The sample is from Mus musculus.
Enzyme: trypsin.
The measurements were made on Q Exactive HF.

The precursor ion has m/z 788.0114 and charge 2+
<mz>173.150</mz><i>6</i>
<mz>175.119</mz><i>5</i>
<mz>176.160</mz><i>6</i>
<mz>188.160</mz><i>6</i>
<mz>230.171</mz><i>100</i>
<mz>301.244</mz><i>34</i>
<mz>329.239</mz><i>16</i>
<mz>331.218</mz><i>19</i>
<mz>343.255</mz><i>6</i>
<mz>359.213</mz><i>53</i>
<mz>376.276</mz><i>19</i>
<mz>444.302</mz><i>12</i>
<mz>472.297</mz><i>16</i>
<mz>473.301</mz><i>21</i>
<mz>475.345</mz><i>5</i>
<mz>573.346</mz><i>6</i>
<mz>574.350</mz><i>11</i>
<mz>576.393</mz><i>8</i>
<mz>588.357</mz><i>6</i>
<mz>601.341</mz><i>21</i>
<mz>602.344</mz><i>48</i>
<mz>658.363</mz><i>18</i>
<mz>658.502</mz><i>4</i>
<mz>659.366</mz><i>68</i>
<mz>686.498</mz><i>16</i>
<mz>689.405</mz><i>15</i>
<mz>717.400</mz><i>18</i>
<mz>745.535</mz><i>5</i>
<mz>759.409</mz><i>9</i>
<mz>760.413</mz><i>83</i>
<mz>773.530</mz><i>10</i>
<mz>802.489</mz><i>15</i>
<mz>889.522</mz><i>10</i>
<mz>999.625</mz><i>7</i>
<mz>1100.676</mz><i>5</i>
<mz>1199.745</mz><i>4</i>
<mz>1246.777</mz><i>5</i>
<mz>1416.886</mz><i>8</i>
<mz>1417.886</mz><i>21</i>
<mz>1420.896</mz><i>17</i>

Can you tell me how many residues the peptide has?
The peptide is 8 residues long.

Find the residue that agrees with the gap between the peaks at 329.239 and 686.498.
They sit 357.259 apart, and that matches lysine (K) with a TMT 6/10/11-plex tag (residue mass 357.258).

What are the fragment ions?
376.276 [y1] | 475.345 [y2] | 576.393 [y3] | 802.489 [y5] | 889.522 [y6] | 1246.777 [y7] | 329.239 [b1] | 686.498 [b2] | 773.530 [b3] | 999.625 [b5] | 1100.676 [b6] | 1199.745 [b7] | 301.244 [a1] | 658.502 [a2] | 745.535 [a3] | 230.171 [intact tag]

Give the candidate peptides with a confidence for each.
[+229.1629]-VK[+229.1629]SPETVK[+229.1629]
Match confidence: almost certain
Competing matches: n/a

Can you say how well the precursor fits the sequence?
Calculation gives m/z 788.0079, hence an error of +4.5 ppm.

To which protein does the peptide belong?
Titin (Ttn, A2ASS6), residues 34462 to 34469.